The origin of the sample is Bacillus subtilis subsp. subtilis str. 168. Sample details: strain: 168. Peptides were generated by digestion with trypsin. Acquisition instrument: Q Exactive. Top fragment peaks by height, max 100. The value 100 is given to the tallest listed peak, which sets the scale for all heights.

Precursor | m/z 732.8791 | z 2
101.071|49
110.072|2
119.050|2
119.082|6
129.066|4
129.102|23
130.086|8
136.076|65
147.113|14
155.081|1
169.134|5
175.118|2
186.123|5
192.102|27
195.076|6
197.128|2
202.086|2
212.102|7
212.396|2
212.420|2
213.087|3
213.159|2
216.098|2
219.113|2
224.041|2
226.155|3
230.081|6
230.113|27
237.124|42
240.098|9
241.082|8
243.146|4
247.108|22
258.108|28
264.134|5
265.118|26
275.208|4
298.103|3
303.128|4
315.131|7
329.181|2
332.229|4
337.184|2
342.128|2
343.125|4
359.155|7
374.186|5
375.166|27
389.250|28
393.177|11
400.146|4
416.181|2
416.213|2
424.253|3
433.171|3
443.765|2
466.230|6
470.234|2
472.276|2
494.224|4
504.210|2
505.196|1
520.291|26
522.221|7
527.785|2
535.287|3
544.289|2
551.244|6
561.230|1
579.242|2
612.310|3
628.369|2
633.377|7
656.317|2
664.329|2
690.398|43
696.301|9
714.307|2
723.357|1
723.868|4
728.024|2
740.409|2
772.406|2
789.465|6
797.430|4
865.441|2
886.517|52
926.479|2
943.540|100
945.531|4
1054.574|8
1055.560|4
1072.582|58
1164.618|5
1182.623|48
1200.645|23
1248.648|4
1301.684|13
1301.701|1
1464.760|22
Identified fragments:
ion	m/z
y1	147.11
y2	275.21
y3	332.23
y4	389.25
y5	520.29
y6	633.38
y7	690.40
y8	789.47
y9	886.52
y9^2+	443.77
y10	943.54
y10^2+	472.28
y11	1072.58
y12	1200.65
y13	1301.68
b2	265.12
b3	393.18
b4	522.22
b5	579.24
y1-H2O	129.10
y1-NH3	130.09
y7-NH3^2+	337.18
y11-H2O	1054.57
y11-NH3	1055.56
y11-H2O^2+	527.79
y12-H2O	1182.62
b2-H2O	247.11
b3-H2O	375.17
b4-H2O	504.21
b4-NH3	505.20
b5-H2O	561.23
a2	237.12
a4	494.22
a5	551.24
p-H2O^2+	723.87
p	1464.76
internal GP	155.08
internal PV-CO	169.13
internal GK	186.12
internal PV	197.13
internal TQ-H2O	212.10
internal TQ	230.11
internal QE-H2O	240.10
internal GGK	243.15
internal QE	258.11
internal QEG	315.13
internal TQE	359.16
internal MGGK	374.19
imm. Q	101.07
imm. Y	136.08
Rank 1: YTQEGPVGLMGGKK (firm, 99%)
Formula: C64H105N17O20S; Theoretical neutral mass: 1463.7442 Da; Share of listed intensity explained: 83%; Protein match: FMN-dependent NADH:quinone oxidoreductase 1 (azoR1, O35022); Measured neutral mass: 1463.744 Da